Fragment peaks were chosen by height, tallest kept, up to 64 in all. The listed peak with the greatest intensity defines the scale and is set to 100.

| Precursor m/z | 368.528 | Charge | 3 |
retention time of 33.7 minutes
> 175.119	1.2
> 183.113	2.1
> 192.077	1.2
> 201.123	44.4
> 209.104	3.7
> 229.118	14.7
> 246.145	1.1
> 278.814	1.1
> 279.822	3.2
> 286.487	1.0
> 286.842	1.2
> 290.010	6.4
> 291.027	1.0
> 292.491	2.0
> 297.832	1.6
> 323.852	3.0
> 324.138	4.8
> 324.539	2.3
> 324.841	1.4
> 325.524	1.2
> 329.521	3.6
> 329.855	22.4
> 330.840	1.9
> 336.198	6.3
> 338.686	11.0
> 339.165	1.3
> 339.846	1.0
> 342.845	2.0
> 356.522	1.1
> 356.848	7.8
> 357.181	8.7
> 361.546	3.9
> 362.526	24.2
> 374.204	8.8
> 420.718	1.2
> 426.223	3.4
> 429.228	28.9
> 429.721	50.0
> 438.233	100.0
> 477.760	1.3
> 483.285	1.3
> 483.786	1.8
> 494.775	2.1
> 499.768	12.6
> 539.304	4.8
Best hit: DLQAHINHR
Confidence in the match: 99%
Cleavages seen: 7 of 8
Protein: E3 ubiquitin-protein ligase Hakai (CBLL1, Q75N03)
Organism: Homo sapiens
Neutral mass: 1102.562 Da
Stretches of unproven order: N7-H8
Fragment matches: 175.119 y1; 201.123 a2; 209.104 AH internal; 229.118 b2; 292.491 y7+++; 338.686 y5++; 339.165 b3-H2O; 357.181 b3; 362.526 parent-H2O+++; 374.204 y6++; 426.223 y3; 429.721 y7-NH3++; 438.233 y7++; 494.775 y8++; 539.304 y4

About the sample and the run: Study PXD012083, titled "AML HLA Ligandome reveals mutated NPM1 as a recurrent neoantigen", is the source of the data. The sample originates from Homo sapiens. Conditions of this sample: material: peripheral blood mononuclear cells; clinical group: acute myeloid leukemia; extract: HLA-bound peptides (immunoprecipitation). Enzyme field: none; sample not digested. Fragmented using CID.